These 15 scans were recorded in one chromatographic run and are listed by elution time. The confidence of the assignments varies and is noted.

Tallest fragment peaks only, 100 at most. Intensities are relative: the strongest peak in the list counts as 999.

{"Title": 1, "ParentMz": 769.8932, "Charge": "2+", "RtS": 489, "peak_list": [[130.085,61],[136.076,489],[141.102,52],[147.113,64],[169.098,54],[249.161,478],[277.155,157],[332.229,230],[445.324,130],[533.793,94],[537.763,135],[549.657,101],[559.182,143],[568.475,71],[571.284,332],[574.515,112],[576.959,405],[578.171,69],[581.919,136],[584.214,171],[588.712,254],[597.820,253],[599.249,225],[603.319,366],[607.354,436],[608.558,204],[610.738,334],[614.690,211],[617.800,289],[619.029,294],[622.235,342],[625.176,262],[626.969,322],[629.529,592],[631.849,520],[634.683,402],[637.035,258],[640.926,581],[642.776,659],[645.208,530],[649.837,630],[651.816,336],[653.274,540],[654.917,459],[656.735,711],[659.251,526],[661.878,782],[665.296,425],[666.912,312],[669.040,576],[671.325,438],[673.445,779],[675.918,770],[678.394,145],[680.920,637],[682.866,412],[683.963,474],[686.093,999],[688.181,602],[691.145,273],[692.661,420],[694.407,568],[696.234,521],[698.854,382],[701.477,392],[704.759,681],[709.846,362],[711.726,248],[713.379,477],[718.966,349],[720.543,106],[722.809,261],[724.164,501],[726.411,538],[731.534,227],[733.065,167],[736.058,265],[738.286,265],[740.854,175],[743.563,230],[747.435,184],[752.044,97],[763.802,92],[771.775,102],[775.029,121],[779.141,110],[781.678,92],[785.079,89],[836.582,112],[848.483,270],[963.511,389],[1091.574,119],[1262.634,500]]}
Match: IYGNQDTSSQLK(cam)K [0.40]; or something else [0.60]
Marked peaks: 130.085 y1-NH3 | 136.076 Imm-Y | 147.113 y1 | 249.161 a2 | 277.155 b2 | 332.229 y2 | 603.319 y10++ | 747.435 y6 | 848.483 y7 | 963.511 y8 | 1091.574 y9 | 1262.634 y11

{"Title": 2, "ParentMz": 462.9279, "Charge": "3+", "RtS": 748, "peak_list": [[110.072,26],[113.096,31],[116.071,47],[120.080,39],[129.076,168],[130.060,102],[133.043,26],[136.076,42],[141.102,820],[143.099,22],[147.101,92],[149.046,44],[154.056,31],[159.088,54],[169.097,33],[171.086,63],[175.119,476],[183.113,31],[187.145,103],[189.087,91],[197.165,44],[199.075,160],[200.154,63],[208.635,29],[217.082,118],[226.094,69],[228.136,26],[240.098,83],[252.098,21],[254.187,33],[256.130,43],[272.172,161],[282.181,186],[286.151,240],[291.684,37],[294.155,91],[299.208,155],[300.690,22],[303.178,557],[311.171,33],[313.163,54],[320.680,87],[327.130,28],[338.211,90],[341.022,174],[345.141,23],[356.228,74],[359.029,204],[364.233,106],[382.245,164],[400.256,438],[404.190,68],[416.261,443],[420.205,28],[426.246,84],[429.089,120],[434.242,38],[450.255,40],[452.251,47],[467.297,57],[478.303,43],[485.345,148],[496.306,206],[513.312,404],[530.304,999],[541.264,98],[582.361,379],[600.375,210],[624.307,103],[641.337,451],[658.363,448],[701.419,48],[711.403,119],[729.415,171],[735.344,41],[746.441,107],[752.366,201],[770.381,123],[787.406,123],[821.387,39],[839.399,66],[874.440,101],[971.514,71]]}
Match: (cam)-KLTISEQNIQR [0.55]; or K(cam)LTISEQNIQR [0.20]; or something else [0.25]
Positional isomers that this scan does not fully resolve.
Marked peaks, assuming the first: 141.102 b2-H2O++ | 175.119 y1 | 189.087 int SE-CO | 208.635 y3++ | 217.082 int SE | 228.136 int NI | 282.181 b2-NH3 | 286.151 y2-NH3 | 291.684 b5-H2O++ | 299.208 b2 | 300.690 b5++ | 303.178 y2 | 327.130 int SEQ-H2O | 345.141 int SEQ | 382.245 b3-H2O | 400.256 b3 | 416.261 y3 | 530.304 y4 | 582.361 b5-H2O | 600.375 b5 | 641.337 y5-NH3 | 658.363 y5 | 701.419 a6 | 711.403 b6-H2O | 729.415 b6 | 770.381 y6-NH3 | 787.406 y6 | 874.440 y7 | 971.514 b8

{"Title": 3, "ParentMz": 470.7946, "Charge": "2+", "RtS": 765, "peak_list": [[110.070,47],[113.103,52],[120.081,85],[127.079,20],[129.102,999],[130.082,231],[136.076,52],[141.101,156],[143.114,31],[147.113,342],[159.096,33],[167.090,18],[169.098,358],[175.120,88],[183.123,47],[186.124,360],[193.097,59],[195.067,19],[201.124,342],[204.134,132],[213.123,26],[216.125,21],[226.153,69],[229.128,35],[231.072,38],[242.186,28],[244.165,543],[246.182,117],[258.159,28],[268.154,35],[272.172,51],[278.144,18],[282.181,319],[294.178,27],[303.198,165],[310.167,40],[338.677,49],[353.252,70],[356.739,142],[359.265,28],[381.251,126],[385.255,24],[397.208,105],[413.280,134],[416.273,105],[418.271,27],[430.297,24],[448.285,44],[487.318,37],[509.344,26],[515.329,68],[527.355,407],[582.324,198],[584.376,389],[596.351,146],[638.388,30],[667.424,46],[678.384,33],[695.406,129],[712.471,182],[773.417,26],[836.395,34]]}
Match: unassigned

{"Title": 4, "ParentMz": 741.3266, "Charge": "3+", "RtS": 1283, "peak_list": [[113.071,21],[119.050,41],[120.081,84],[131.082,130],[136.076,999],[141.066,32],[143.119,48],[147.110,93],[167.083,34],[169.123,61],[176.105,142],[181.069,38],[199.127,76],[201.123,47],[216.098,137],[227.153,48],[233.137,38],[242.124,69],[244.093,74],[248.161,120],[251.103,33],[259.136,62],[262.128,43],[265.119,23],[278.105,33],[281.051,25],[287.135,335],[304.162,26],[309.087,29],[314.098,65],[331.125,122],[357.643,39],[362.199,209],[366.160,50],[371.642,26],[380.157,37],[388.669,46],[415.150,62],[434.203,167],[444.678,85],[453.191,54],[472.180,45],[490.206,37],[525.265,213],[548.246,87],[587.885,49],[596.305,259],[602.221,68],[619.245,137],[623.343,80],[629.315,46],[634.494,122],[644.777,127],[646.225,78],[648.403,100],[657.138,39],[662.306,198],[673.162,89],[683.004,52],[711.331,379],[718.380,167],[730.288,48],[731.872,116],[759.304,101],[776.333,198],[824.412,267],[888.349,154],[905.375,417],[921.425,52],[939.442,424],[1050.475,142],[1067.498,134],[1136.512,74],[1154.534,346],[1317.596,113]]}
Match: (cam)-TQFNNNEYSQDLDAYNTK [0.70]; or something else [0.30]
Marked peaks: 120.081 Imm-F | 131.082 a1 | 136.076 Imm-Y | 147.110 y1 | 216.098 int SQ | 244.093 int NE | 248.161 y2 | 251.103 int YS | 287.135 b2 | 331.125 int SQD | 434.203 b3 | 472.180 int NNNE | 490.206 int FNNN | 525.265 y4 | 548.246 b4 | 596.305 y5 | 711.331 y6 | 759.304 b6-NH3 | 776.333 b6 | 824.412 y7 | 888.349 b7-NH3 | 905.375 b7 | 921.425 y8-H2O | 939.442 y8 | 1050.475 y9-NH3 | 1067.498 y9 | 1136.512 y10-H2O | 1154.534 y10 | 1317.596 y11

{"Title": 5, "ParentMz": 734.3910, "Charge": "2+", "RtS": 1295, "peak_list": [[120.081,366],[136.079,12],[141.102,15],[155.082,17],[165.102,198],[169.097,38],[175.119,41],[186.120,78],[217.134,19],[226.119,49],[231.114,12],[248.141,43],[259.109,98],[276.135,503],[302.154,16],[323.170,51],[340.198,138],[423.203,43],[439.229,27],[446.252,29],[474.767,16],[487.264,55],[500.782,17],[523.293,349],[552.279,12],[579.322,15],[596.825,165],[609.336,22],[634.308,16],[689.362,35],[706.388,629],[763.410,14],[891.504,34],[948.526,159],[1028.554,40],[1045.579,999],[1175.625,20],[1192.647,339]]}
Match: FQFPGK(cam)PGIYTR [0.75]; or something else [0.25]
Marked peaks: 120.081 Imm-F | 155.082 int PG | 175.119 y1 | 248.141 a2 | 259.109 b2-NH3 | 276.135 b2 | 340.198 int PGK(cam) | 423.203 b3 | 439.229 y3 | 446.252 y7++ | 474.767 y8++ | 487.264 int FPGK(cam) | 523.293 y9++ | 596.825 y10++ | 609.336 y5 | 689.362 y6-NH3 | 706.388 y6 | 891.504 y7 | 948.526 y8 | 1028.554 y9-NH3 | 1045.579 y9 | 1175.625 y10-NH3 | 1192.647 y10

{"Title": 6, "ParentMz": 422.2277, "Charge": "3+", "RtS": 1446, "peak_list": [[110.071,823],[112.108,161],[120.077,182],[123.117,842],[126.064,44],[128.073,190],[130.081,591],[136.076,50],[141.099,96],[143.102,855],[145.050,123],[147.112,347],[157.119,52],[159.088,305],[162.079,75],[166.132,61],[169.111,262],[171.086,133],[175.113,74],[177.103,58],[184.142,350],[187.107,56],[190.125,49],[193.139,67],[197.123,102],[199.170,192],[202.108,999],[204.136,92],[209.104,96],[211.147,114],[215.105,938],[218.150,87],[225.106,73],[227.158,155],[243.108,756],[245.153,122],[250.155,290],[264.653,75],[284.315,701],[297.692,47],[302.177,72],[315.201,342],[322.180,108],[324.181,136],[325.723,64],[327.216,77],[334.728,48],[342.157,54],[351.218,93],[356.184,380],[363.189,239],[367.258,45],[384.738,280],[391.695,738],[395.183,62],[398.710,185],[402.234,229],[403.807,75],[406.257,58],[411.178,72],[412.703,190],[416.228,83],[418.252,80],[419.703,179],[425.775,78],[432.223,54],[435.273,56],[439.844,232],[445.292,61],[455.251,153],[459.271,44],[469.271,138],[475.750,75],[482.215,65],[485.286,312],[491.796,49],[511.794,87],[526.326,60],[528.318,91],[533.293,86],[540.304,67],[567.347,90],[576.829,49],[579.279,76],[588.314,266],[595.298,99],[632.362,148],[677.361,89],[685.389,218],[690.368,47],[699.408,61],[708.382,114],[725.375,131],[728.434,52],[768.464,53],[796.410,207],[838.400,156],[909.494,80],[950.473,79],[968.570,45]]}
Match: (+26)-SEILAHWSPAK [0.85]; or something else [0.15]
Modifications: an acetaldehyde adduct on the N-terminus
Theoretical neutral mass: 1263.6612 Da
Precursor mass error: +0.1 ppm
Marked peaks: 110.071 Imm-H | 147.112 y1 | 215.105 a2 | 218.150 y2 | 315.201 y3 | 356.184 b3 | 363.189 y6++ | 395.183 int AHW | 398.710 y7++ | 402.234 y4 | 411.178 int HWS | 416.228 precursor-H2O+++ | 432.223 b7++ | 435.273 int ILAH | 455.251 y8++ | 469.271 b4 | 482.215 int AHWS | 511.794 y9++ | 540.304 b5 | 588.314 y5 | 677.361 b6 | 725.375 y6 | 796.410 y7 | 909.494 y8 | 950.473 b8

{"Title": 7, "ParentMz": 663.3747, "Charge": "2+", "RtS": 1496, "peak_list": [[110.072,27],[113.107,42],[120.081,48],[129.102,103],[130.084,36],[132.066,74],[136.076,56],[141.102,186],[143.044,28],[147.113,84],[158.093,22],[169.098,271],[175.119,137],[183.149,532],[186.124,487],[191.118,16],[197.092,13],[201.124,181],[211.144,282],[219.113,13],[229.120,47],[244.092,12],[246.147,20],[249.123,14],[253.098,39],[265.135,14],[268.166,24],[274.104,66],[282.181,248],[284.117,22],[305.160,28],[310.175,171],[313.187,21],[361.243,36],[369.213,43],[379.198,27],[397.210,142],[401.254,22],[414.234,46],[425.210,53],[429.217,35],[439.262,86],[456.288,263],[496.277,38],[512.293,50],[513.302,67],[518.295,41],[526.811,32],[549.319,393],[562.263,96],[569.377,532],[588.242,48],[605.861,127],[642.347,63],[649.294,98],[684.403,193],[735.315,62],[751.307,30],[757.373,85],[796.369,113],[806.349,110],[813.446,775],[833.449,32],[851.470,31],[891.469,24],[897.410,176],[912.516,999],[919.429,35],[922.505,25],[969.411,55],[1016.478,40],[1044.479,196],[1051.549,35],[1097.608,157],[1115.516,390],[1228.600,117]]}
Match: DLK(cam)VEDIPLAR [0.75]; or something else [0.25]
Marked peaks: 158.093 y1-NH3 | 175.119 y1 | 183.149 int IP-CO | 201.124 a2 | 211.144 int IP | 229.120 b2 | 282.181 int PLA | 397.210 b3-NH3 | 414.234 b3 | 439.262 y4-NH3 | 456.288 y4 | 496.277 b4-NH3 | 513.302 b4 | 549.319 y9++ | 569.377 y5 | 605.861 y10++ | 642.347 b5 | 684.403 y6 | 757.373 b6 | 813.446 y7 | 912.516 y8

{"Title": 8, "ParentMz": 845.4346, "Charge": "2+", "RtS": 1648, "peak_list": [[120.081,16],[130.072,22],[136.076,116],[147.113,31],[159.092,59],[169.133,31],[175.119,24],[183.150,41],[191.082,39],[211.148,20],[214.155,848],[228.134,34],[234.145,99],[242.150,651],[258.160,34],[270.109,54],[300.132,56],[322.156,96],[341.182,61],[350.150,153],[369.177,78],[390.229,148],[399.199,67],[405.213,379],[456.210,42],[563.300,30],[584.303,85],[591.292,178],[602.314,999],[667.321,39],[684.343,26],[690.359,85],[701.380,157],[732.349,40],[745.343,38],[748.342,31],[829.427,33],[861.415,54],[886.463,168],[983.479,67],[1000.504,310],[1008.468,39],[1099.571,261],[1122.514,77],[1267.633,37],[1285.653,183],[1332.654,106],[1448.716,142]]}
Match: (cam)-ALYWVNGQVPDGVSK [0.75]; or something else [0.25]
Marked peaks: 136.076 Imm-Y | 147.113 y1 | 159.092 Imm-W | 214.155 a2 | 228.134 int QV | 234.145 y2 | 242.150 b2 | 270.109 int PDG | 300.132 int NGQ | 322.156 int YW-CO | 350.150 int YW | 369.177 int VPDG | 399.199 int VNGQ | 405.213 b3 | 456.210 int PDGVS | 563.300 a4 | 584.303 y6-H2O | 591.292 b4 | 602.314 y6 | 690.359 b5 | 701.380 y7 | 886.463 y9 | 983.479 y10-NH3 | 1000.504 y10 | 1099.571 y11 | 1267.633 y12-H2O | 1285.653 y12 | 1448.716 y13

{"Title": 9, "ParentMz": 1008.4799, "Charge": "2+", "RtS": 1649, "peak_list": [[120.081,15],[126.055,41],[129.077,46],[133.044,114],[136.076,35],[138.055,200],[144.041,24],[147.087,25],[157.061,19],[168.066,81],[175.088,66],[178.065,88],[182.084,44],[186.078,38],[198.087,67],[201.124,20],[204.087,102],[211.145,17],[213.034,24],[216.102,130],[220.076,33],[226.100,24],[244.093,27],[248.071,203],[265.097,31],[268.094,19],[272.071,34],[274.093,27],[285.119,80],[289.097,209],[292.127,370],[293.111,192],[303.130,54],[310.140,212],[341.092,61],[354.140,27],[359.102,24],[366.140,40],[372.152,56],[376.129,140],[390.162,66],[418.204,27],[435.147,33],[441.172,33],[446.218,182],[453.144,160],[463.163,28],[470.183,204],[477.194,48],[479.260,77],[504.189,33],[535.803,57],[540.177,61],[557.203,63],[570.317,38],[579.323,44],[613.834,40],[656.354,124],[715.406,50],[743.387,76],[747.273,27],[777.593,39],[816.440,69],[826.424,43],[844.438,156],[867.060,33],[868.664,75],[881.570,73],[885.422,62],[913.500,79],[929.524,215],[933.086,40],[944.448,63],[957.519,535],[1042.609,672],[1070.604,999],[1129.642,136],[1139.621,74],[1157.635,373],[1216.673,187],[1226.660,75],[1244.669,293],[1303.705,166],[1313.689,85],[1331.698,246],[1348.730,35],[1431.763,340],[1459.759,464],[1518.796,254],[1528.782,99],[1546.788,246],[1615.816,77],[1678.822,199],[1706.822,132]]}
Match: GMTRPLSTLISSSQSC(cam)QY [0.99]
Modifications: carbamidomethylation on C16
Elemental formula: C83H138N24O30S2
Theoretical neutral mass: 2014.9452 Da
Precursor mass error: +0.0 ppm
Cleavage: one end was not made by the enzyme
Marked peaks: 133.044 Imm-C(cam) | 136.076 Imm-Y | 201.124 int LS | 211.145 int PL | 220.076 int SC(cam)-CO | 248.071 int SC(cam) | 285.119 int SSQ-H2O | 289.097 int C(cam)Q | 292.127 y2-H2O | 293.111 y2-NH3 | 303.130 int SSQ | 310.140 y2 | 376.129 int QSC(cam) | 390.162 int SSSQ | 446.218 b4 | 453.144 y3-NH3 | 463.163 int SQSC(cam) | 479.260 b9++ | 504.189 int QSC(cam)Q | 535.803 b10++ | 540.177 y4-NH3 | 557.203 y4 | 570.317 b11-H2O++ | 579.323 b11++ | 613.834 b12-H2O++ | 656.354 b6 | 743.387 b7 | 816.440 a8 | 826.424 b8-H2O | 844.438 b8 | 929.524 a9 | 957.519 b9 | 1042.609 a10 | 1070.604 b10 | 1129.642 a11 | 1139.621 b11-H2O | 1157.635 b11 | 1216.673 a12 | 1226.660 b12-H2O | 1244.669 b12 | 1303.705 a13 | 1313.689 b13-H2O | 1331.698 b13 | 1431.763 a14 | 1459.759 b14 | 1518.796 a15 | 1528.782 b15-H2O | 1546.788 b15 | 1678.822 a16 | 1706.822 b16

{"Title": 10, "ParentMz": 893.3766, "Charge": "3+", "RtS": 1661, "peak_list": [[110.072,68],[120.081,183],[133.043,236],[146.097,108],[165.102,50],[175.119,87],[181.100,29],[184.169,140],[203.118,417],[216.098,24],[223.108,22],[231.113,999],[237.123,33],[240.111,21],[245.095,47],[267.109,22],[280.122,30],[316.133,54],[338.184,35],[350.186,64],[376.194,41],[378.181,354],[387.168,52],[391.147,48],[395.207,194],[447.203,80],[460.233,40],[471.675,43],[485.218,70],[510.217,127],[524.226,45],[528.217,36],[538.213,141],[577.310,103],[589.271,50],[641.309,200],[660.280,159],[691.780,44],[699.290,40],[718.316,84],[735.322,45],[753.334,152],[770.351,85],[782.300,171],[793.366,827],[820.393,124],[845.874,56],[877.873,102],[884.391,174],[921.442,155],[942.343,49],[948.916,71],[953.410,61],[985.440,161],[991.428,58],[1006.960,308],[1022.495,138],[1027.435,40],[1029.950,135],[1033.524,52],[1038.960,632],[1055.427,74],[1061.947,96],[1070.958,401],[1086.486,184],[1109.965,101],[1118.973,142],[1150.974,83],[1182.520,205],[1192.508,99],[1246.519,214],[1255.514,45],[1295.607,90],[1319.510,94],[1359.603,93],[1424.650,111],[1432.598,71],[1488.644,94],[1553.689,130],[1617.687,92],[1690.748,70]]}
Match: (ac)-FGFC(cam)PMAAHEEIC(cam)TTNEGVM(ox)YR [0.80]; or something else [0.20]
Marked peaks: 110.072 Imm-H | 120.081 Imm-F | 133.043 Imm-C(cam) | 175.119 y1 | 338.184 y2 | 485.218 y3 | 577.310 y5-CH4SO | 641.309 y5 | 770.351 y6 | 782.300 b6 | 820.393 y7-CH4SO | 845.874 y14-CH4SO++ | 877.873 y14++ | 884.391 y7 | 921.442 y8-CH4SO | 948.916 y16++ | 985.440 y8 | 1022.495 y9-CH4SO | 1086.486 y9 | 1182.520 y10-CH4SO | 1246.519 y10 | 1295.607 y11-CH4SO | 1319.510 b11 | 1359.603 y11 | 1424.650 y12-CH4SO | 1432.598 b12 | 1488.644 y12 | 1553.689 y13-CH4SO | 1617.687 y13 | 1690.748 y14-CH4SO

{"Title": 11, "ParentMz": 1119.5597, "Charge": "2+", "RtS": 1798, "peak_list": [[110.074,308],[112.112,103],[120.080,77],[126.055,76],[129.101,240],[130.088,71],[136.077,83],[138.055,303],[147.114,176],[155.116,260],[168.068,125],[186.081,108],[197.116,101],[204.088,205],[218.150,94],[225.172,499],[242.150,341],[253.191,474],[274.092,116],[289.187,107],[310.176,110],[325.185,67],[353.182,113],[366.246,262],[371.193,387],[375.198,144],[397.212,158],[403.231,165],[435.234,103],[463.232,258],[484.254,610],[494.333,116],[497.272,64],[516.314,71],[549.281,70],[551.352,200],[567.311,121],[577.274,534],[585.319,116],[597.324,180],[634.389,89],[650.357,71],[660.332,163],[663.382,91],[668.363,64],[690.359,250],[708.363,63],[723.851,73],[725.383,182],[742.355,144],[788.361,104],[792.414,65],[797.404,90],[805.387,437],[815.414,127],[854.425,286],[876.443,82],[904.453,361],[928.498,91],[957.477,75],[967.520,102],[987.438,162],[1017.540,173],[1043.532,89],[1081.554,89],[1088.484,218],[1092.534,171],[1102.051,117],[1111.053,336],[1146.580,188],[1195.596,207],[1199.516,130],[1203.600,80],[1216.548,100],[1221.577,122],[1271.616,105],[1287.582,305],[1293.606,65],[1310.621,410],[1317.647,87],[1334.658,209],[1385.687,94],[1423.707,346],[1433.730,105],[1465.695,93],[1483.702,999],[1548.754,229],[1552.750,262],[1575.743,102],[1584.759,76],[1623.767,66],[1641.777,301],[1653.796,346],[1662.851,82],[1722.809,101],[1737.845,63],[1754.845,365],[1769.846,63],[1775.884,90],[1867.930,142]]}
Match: (+26)-SKELTTEIDNNIEQISSYK [0.55]; or something else [0.45]
Marked peaks: 129.101 y1-H2O | 130.088 y1-NH3 | 136.077 Imm-Y | 147.114 y1 | 242.150 b2 | 310.176 y2 | 353.182 b3-H2O | 371.193 b3 | 397.212 y3 | 567.311 b5-H2O | 585.319 b5 | 597.324 y5 | 668.363 b6-H2O | 708.363 y6-NH3 | 725.383 y6 | 797.404 b7-H2O | 815.414 b7 | 854.425 y7 | 928.498 b8 | 1043.532 b9 | 1081.554 y9 | 1111.053 precursor-NH3++ | 1195.596 y10 | 1271.616 b11 | 1293.606 y11-NH3 | 1310.621 y11 | 1423.707 y12 | 1552.750 y13 | 1653.796 y14 | 1737.845 b15-NH3 | 1754.845 y15 | 1867.930 y16

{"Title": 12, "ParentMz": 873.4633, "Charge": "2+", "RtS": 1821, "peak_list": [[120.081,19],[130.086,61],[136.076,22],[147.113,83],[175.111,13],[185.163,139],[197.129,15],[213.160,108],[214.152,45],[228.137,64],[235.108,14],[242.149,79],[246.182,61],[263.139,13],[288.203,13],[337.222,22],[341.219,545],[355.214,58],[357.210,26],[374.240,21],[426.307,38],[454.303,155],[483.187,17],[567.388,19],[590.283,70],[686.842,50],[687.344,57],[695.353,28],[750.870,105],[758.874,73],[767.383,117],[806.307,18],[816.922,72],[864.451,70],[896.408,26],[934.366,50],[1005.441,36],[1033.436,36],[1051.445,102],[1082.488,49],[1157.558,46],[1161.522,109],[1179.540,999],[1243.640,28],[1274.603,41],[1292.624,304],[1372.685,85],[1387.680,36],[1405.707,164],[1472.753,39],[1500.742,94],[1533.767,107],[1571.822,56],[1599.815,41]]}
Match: IVQILPWEQNEQVK with a sodium ion in place of a proton (+21.982 Da) (unlocalised) [0.90]
Marked peaks: 130.086 y1-NH3 | 147.113 y1 | 185.163 a2 | 213.160 b2 | 228.137 int VQ | 242.149 int QI | 246.182 y2 | 341.219 b3 | 357.210 y3-NH3 | 374.240 y3 | 426.307 a4 | 454.303 b4 | 567.388 b5 | 758.874 y12-NH3++ | 767.383 y12++ | 806.307 int PWE(na)QNE | 816.922 y13++ | 864.451 precursor-H2O++ | 896.408 y7 | 1082.488 y8 | 1161.522 y9-H2O | 1179.540 y9 | 1243.640 b10 | 1274.603 y10-H2O | 1292.624 y10 | 1372.685 b11 | 1405.707 y11 | 1472.753 a12 | 1500.742 b12 | 1533.767 y12 | 1571.822 a13 | 1599.815 b13

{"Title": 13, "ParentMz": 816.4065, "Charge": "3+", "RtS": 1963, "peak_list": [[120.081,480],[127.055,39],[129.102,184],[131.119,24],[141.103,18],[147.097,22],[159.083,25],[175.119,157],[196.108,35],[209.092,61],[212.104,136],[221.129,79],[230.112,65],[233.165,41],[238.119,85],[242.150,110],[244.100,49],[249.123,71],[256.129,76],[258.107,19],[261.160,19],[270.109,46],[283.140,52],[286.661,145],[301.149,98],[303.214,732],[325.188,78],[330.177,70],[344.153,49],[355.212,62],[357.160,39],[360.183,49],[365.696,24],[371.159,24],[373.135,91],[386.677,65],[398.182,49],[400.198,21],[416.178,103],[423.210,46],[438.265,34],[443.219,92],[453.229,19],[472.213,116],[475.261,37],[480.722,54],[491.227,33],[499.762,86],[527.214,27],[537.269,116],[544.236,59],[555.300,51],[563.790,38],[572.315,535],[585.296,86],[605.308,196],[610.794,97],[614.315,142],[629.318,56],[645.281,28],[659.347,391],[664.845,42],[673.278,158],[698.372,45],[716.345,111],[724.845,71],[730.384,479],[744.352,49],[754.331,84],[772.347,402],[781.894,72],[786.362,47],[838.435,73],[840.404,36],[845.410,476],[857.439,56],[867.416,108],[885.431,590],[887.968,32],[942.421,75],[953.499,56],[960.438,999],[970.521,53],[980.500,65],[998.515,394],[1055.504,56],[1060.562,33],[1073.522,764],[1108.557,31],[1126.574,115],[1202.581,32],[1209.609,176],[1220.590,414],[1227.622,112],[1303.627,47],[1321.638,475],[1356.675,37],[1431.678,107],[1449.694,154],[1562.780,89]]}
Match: DK(cam)DQEVLLQTFLDDASPGDKR [0.45]; or (cam)-DKDQEVLLQTFLDDASPGDKR [0.20]; or D(cam)KDQEVLLQTFLDDASPGDKR [0.10]; or something else [0.25]
Positional isomers that this scan does not fully resolve.
Marked peaks, assuming the first: 120.081 Imm-F | 175.119 y1 | 212.104 int QT-H2O | 221.129 int TF-CO | 230.112 int QT | 233.165 int FL-CO | 238.119 int ASP-H2O | 242.150 int LQ | 249.123 int TF | 256.129 int ASP | 258.107 int QE | 261.160 int FL | 270.109 int PGD | 283.140 b2-H2O | 286.661 y5++ | 301.149 b2 | 303.214 y2 | 330.177 y6++ | 365.696 y7++ | 371.159 int DASP | 373.135 int DQE | 386.677 b6++ | 416.178 b3 | 423.210 y8++ | 443.219 b7++ | 472.213 y9-NH3++ | 475.261 y4 | 480.722 y9++ | 499.762 b8++ | 527.214 b4-NH3 | 537.269 y10++ | 544.236 b4 | 563.790 b9++ | 572.315 y5 | 605.308 b10-H2O++ | 610.794 y11++ | 614.315 b10++ | 645.281 a5 | 659.347 y6 | 673.278 b5 | 716.345 y13-H2O++ | 730.384 y7 | 744.352 a6 | 754.331 b6-H2O | 772.347 b6 | 781.894 y14++ | 838.435 y15++ | 845.410 y8 | 857.439 a7 | 867.416 b7-H2O | 885.431 b7 | 887.968 y16++ | 942.421 y9-H2O | 960.438 y9 | 970.521 a8 | 980.500 b8-H2O | 998.515 b8 | 1055.504 y10-H2O | 1073.522 y10 | 1108.557 b9-H2O | 1126.574 b9 | 1202.581 y11-H2O | 1209.609 b10-H2O | 1220.590 y11 | 1227.622 b10 | 1303.627 y12-H2O | 1321.638 y12 | 1356.675 b11-H2O | 1431.678 y13-H2O | 1449.694 y13 | 1562.780 y14

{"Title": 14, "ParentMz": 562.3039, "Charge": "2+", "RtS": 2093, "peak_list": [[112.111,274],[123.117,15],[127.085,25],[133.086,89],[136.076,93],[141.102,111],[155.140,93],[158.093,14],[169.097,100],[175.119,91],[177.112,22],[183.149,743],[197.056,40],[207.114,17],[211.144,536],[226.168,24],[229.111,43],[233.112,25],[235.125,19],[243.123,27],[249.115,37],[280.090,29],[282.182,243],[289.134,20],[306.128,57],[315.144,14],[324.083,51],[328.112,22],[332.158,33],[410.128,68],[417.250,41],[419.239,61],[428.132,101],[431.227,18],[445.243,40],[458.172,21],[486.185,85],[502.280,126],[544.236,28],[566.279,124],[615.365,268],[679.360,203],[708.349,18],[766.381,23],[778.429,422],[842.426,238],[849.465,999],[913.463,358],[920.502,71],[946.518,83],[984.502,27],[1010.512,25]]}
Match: (+26)-LAAYLM(ox)LMR [0.85]; or something else [0.15]
Modifications: an acetaldehyde adduct on the N-terminus and oxidation on M6
Theoretical neutral mass: 1122.5930 Da
Precursor mass error: +0.3 ppm
Marked peaks: 112.111 a1 | 136.076 Imm-Y | 158.093 y1-NH3 | 175.119 y1 | 183.149 a2 | 211.144 b2 | 282.182 b3 | 289.134 y2-NH3 | 417.250 a4 | 419.239 y3 | 445.243 b4 | 502.280 y4-CH4SO | 566.279 y4 | 615.365 y5-CH4SO | 679.360 y5 | 778.429 y6-CH4SO | 842.426 y6 | 849.465 y7-CH4SO | 913.463 y7 | 920.502 y8-CH4SO | 984.502 y8

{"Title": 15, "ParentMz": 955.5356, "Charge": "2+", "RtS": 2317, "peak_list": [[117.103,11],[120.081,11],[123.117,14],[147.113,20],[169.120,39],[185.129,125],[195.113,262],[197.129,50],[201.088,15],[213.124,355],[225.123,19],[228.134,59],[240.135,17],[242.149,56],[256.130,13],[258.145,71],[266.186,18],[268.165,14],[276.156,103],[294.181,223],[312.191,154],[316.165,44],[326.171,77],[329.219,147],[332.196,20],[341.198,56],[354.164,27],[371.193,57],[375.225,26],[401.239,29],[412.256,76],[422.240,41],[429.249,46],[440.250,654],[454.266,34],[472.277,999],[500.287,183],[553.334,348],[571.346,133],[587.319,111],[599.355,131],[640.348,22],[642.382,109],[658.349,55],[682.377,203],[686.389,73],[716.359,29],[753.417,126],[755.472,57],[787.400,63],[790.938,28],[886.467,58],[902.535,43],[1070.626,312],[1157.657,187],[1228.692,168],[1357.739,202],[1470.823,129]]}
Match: (+26)-VSVQLEASPAFLAVPVEK [0.90]
Modifications: an acetaldehyde adduct on the N-terminus
Theoretical neutral mass: 1909.0561 Da
Precursor mass error: +0.3 ppm
Marked peaks: 120.081 Imm-F | 147.113 y1 | 185.129 a2 | 195.113 b2-H2O | 197.129 int VP | 201.088 int EA | 213.124 b2 | 228.134 int VQ | 242.149 int QL | 256.130 int ASP | 258.145 y2-H2O | 268.165 int AVP | 276.156 y2 | 294.181 b3-H2O | 312.191 b3 | 316.165 int PAF | 326.171 int PVE | 332.196 int AFL | 371.193 int QLE | 375.225 y3 | 412.256 a4 | 422.240 b4-H2O | 429.249 int PAFL | 440.250 b4 | 454.266 y4-H2O | 472.277 y4 | 500.287 int PAFLA | 553.334 b5 | 571.346 y5 | 599.355 int PAFLAV | 642.382 y6 | 682.377 b6 | 753.417 b7 | 755.472 y7 | 790.938 y15-H2O++ | 902.535 y8 | 1070.626 y10 | 1157.657 y11 | 1228.692 y12 | 1357.739 y13 | 1470.823 y14

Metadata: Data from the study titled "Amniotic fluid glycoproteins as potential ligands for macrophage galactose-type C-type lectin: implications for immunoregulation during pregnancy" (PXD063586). Taxon: Homo sapiens. The study tests whether human amniotic fluid glycoproteins bind the macrophage galactose-type C-type lectin (MGL, CLEC10A), a possible immunoregulatory route during pregnancy. Amniotic fluid proteins were isolated by MGL pull-down and by the GalNAc-binding lectins WFL and VVL, and identified by LC-MS/MS. MGL-isolated proteins were also separated by gel into fractions. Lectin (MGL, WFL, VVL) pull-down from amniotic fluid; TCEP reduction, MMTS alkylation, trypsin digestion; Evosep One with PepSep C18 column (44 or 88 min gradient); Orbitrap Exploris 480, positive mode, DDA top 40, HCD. Experimental condition: material: amniotic fluid. The peptides come from proteins digested with trypsin. Spectrometer: Orbitrap Exploris 480.